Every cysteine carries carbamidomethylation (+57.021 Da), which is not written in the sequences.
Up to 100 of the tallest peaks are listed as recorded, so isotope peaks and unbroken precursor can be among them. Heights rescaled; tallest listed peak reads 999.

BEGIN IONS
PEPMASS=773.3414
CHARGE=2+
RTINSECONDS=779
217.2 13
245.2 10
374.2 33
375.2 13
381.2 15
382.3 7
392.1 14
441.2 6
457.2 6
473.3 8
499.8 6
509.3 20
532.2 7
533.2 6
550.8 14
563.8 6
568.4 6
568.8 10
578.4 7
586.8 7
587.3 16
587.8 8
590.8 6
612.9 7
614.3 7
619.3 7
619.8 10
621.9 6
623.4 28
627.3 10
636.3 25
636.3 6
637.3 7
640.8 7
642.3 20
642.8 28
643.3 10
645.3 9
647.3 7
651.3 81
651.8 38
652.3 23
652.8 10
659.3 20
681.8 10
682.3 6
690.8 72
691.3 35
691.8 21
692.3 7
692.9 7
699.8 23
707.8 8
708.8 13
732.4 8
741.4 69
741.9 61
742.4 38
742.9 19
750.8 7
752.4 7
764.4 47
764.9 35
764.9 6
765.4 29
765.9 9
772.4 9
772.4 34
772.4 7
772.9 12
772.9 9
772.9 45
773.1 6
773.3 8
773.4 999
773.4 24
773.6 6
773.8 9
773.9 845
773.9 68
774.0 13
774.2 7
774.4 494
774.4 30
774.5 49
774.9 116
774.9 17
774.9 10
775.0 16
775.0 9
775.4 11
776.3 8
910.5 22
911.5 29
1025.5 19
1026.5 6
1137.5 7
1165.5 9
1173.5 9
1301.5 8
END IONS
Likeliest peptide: MIEM[Oxidation]DGTENKSKF
Confidence: probable, 90%
PTMs: oxidation on M4 | Calculated mass: 1544.6851 Da | Precursor error: -10.9 ppm | Explained intensity: 10% | From protein: Alpha-enolase (ENO1, P06733) | Location: 94-106 | Organism: Homo sapiens | Observed mass: 1544.668 Da | Stretches of unproven order: G6-T7, S11-K12
Interpreted peaks:
  651.3 y_11 2+
  690.8 b_12 2+
  764.4 parent-H2O 2+
  374.2 b_3
  623.4 y_5
  636.3 b_5
  910.5 y_8
  509.3 y_4
  1025.5 y_9
  381.2 y_3
  217.2 a_2
  245.2 b_2
  1165.5 b_10
  1301.5 y_11
  707.8 y_12 2+
  752.4 y_6
  586.8 y_10 2+
  1026.5 y_9 isotope

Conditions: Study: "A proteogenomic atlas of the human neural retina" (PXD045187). Sample organism: Homo sapiens. Sample details: material: neural retina; clinical group: healthy (no visual impairment). Digestion was done with chymotrypsin. The instrument in this experiment was timsTOF Pro 2. MS2 resolution: low (0.5 m/z tolerance).